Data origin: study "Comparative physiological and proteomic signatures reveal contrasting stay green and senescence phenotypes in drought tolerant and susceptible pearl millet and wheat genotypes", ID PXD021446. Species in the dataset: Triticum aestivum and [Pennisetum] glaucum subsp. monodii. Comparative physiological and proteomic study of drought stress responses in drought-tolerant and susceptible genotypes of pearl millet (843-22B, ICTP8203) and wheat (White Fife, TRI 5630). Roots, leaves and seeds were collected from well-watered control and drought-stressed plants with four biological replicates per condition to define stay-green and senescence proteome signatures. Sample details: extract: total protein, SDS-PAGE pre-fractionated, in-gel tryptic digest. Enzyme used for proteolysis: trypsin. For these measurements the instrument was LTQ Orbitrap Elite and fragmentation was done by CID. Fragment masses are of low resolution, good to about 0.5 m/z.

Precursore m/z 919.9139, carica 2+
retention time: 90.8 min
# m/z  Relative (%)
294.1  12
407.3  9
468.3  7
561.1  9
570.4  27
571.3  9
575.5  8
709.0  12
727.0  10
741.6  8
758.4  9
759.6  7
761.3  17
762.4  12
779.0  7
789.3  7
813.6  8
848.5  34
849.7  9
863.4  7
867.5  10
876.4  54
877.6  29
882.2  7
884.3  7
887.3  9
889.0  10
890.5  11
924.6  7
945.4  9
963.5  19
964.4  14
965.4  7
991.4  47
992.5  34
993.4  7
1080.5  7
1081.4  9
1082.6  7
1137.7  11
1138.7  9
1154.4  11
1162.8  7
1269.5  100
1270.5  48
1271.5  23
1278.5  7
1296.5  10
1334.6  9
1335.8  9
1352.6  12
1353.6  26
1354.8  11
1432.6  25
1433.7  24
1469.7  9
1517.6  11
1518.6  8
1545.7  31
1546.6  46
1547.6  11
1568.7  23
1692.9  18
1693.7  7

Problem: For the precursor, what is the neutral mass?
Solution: 1837.813 Da, from (m/z − 1.00728) × 2.

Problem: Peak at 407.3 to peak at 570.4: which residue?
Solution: Between the peaks lies a gap of 163.1, matching tyrosine (Y), for which the residue mass is 163.1.

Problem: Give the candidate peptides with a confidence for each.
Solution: [+42.0106]-AAGYRAEDDYDYLFK
Match confidence: near certain, 99%

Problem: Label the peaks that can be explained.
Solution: y2 = 294.1, y3 = 407.3, y4 = 570.4, y6 = 848.5, y7 = 963.5, y10 = 1278.5, y14(2+) = 863.4, b7 = 761.3, b8 = 876.4, b9 = 991.4, b10 = 1154.4, b11 = 1269.5, b12 = 1432.6, b13 = 1545.7, b14 = 1692.9, y7-H2O = 945.4, y11-H2O(2+) = 709.0, y4 13C = 571.3, y6 13C = 849.7, b8 13C = 877.6, y7 13C = 964.4, b9 13C = 992.5, b11 13C = 1270.5, b12 13C = 1433.7, b14 13C = 1693.7

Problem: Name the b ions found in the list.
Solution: b7, b8, b9, b10, b11, b12, b13 and b14.